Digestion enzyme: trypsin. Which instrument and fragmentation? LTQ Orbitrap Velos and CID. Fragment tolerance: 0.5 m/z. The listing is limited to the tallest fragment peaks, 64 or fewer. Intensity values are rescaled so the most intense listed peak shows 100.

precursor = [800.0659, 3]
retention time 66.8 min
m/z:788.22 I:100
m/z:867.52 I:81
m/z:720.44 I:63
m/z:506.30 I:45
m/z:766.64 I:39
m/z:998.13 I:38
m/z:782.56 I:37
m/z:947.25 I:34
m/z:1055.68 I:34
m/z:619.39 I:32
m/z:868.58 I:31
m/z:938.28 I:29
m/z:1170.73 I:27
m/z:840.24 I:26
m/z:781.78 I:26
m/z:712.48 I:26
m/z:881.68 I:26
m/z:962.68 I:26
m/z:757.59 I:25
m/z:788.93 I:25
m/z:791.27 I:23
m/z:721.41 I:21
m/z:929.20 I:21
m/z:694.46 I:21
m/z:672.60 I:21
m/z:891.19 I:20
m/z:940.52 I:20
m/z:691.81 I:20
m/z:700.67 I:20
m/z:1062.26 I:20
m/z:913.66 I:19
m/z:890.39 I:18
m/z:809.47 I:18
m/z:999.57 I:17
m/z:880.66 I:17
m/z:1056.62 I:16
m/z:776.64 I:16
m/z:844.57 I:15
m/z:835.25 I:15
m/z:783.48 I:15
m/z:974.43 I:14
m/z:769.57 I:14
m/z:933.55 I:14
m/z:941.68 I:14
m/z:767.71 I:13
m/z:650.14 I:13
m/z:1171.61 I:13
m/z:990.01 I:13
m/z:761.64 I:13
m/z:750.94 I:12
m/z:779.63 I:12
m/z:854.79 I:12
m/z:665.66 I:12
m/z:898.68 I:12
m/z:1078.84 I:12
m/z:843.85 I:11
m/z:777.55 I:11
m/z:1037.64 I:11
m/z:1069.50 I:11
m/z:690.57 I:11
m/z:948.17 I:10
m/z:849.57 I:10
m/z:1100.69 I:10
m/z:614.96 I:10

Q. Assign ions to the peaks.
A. y4 (506.30); b11++ (614.96); y5 (619.39); y11++ (650.14); b12++ (672.60); b6-H2O (694.46); b6 (712.48); y6 (720.44); y6 M+1 (721.41); y13++ (750.94); b14++ (766.64); b7 (769.57); b15++ (840.24); y15++ (843.85); y7 (867.52); y7 M+1 (868.58); b16++ (890.39); b17++ (947.25); b9 (999.57); y9 (1055.68); y9 M+1 (1056.62); b19++ (1062.26); y19++ (1078.84); b10 (1100.69)

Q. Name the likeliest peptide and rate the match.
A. ELKIDIGETTQDGMFTLTETR, probability 0.99

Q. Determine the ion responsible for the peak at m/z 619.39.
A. The signal at m/z 619.39 corresponds to y5, namely the last 5 residues (LTETR), charge 1+.